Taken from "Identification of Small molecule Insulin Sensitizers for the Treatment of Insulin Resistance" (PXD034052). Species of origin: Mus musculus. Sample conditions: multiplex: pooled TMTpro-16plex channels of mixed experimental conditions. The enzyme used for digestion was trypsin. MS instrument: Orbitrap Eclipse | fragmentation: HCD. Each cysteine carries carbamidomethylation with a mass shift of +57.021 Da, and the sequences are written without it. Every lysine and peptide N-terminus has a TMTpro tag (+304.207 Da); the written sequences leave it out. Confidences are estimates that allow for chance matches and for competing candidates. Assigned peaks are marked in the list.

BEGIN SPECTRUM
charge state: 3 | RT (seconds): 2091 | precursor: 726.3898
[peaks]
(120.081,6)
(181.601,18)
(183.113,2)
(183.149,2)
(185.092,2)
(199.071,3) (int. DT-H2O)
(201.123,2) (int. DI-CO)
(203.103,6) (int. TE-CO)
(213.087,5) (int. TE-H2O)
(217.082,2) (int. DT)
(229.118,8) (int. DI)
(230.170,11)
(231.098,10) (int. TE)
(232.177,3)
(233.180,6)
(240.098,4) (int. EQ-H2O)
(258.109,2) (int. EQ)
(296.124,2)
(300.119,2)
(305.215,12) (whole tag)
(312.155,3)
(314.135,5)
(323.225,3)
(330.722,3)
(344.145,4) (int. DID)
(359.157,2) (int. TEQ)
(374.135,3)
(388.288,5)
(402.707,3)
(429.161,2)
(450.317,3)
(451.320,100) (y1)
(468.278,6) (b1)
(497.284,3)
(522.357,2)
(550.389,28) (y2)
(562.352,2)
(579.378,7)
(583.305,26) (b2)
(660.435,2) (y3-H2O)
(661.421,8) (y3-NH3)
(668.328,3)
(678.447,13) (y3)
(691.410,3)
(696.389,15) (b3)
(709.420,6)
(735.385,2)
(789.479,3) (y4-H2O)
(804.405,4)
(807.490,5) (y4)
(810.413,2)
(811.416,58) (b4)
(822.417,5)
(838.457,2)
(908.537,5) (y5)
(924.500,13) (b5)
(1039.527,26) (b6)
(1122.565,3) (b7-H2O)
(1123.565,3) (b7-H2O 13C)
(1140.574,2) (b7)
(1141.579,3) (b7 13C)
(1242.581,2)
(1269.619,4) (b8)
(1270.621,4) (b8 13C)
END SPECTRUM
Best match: YDIDLDTETEQVK
Conf.: 0.99
Modifications: only the fixed ones | Molecular formula: C83[13C]14H155N17[15N]4O34 | Calculated monoisotopic mass: 2176.1396 Da | Mass error: +3.6 ppm | Cleavages seen: 12 of 12 | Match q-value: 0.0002 | From protein: Monofunctional C1-tetrahydrofolate synthase, mitochondrial (Mthfd1l, Q3V3R1) | Organism: Mus musculus | Observed mass: 2176.148 Da